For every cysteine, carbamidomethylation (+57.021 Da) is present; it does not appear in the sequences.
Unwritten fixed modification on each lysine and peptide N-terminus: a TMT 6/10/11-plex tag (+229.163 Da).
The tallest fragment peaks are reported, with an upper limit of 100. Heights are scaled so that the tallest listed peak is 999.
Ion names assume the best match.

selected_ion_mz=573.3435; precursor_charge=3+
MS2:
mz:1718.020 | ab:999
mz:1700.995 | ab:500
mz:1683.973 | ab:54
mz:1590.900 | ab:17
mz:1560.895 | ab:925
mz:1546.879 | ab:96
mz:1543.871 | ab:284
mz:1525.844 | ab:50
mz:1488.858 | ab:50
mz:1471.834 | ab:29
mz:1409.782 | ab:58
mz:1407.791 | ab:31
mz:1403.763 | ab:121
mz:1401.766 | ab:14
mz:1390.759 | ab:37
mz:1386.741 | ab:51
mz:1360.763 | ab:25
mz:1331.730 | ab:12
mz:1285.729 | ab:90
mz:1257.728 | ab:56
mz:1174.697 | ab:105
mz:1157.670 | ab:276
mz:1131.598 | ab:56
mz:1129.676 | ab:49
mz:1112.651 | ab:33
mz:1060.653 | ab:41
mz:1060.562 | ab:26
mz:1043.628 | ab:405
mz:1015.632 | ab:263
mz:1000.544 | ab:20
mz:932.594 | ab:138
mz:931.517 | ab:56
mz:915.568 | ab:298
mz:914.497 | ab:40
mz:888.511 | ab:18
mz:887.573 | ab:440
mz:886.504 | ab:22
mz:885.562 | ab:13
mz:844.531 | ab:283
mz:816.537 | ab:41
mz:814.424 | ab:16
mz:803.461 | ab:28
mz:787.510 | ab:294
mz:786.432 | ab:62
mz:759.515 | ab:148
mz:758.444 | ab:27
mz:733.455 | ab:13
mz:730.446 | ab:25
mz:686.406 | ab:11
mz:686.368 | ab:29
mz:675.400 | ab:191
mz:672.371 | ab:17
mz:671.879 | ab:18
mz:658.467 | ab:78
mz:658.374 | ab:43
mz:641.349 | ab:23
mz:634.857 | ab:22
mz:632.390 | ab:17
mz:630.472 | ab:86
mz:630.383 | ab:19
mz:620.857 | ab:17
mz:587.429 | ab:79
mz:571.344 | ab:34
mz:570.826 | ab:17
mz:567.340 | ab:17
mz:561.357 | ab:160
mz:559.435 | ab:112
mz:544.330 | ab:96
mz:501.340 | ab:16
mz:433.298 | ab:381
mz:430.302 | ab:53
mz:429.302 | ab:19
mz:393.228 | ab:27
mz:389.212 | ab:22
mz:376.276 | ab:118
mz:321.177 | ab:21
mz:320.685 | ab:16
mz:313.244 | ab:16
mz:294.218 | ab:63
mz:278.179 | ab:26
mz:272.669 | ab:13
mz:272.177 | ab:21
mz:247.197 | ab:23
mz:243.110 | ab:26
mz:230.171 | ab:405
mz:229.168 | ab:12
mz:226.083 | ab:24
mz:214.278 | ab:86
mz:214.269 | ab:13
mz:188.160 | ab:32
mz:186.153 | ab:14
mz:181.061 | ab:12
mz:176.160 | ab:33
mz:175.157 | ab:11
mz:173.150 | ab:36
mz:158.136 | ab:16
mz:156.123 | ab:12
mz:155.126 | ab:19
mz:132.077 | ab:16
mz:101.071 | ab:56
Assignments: 376.276 -> y1 +K; 433.298 -> y2 +G; 561.357 -> y3 +Q; 675.400 -> y4 +N; 803.461 -> y5 +Q; 931.517 -> y7 +GA; 1060.562 -> y8 +E; 1131.598 -> y9 +A; 587.429 -> b1 +K; 294.218 -> b1++; 658.467 -> b2 +A; 787.510 -> b3 +E; 844.531 -> b4 +G; 915.568 -> b5 +A; 1043.628 -> b6 +Q; 1157.670 -> b7 +N; 1285.729 -> b8 +Q; 671.879 -> b9++ +G; 544.330 -> y3-NH3; 272.669 -> y3-NH3++; 658.374 -> y4-NH3; 786.432 -> y5-NH3; 914.497 -> y7-NH3; 570.826 -> b7-NH3++; 634.857 -> b8-NH3++; 559.435 -> a1; 630.472 -> a2; 759.515 -> a3; 816.537 -> a4; 887.573 -> a5; 1015.632 -> a6; 1129.676 -> a7; 1257.728 -> a8; 567.340 -> p-H2O+++; 1718.020 -> p; 101.071 -> immonium Q; 230.171 -> tag ion
Hits:
* KAEGAQNQGK [99%]
Modifications: only the fixed ones; Mass error: -0.3 ppm; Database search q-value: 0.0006; Protein: Ribosome-binding protein 1 (RRBP1, Q9P2E9); Organism: Homo sapiens; Order not shown by the fragments: none

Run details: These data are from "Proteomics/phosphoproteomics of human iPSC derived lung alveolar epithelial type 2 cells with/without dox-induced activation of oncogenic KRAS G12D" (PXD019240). The sample material stems from Homo sapiens. The sample: strain: iPSC line with NKX2-1 GFP and SFTPC tdTomato reporters; material: iPSC-derived alveolar epithelial type 2 cells; genotype: doxycycline-inducible KRAS G12D in AAVS1; extract: whole proteome; tmt mix: doxycycline vs vehicle. Protein cleavage by trypsin. Analysis was carried out on Q Exactive HF-X. Fragments with a clear isotope pattern were recalculated as singly charged ions.